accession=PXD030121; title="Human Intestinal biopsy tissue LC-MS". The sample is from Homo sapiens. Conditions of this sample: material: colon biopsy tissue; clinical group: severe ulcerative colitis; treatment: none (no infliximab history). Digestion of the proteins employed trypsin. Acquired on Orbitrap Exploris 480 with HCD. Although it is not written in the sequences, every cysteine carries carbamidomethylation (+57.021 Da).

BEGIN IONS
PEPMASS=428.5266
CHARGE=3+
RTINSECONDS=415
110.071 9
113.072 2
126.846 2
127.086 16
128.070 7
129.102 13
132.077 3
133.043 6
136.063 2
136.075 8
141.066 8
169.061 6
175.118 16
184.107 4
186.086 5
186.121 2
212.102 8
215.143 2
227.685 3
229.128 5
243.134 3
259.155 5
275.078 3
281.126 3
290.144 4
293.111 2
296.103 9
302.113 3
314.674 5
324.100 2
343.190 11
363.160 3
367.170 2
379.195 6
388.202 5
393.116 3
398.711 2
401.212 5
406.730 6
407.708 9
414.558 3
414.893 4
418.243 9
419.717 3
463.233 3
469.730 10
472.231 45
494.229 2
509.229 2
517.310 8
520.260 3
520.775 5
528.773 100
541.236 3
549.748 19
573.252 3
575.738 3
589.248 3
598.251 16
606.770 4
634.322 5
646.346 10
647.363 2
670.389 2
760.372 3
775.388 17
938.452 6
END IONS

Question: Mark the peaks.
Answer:
175.118: y1 +R
290.144: y2 +D
418.243: y3 +K
517.310: y4 +V
259.155: y4²⁺
646.346: y5 +E
775.388: y6 +E
388.202: y6²⁺
938.452: y7 +Y
469.730: y7²⁺
549.748: y8²⁺ +C
606.770: y9²⁺ +N
186.086: b2 +AN
401.212: y3-NH3
314.674: y5-H2O²⁺
379.195: y6-H2O²⁺
541.236: y8-NH3²⁺
598.251: y9-NH3²⁺
169.061: b2-NH3
133.043: imm. C(cam)
136.075: imm. Y

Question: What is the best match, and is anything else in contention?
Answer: ANCYEEVKDR, probability 99%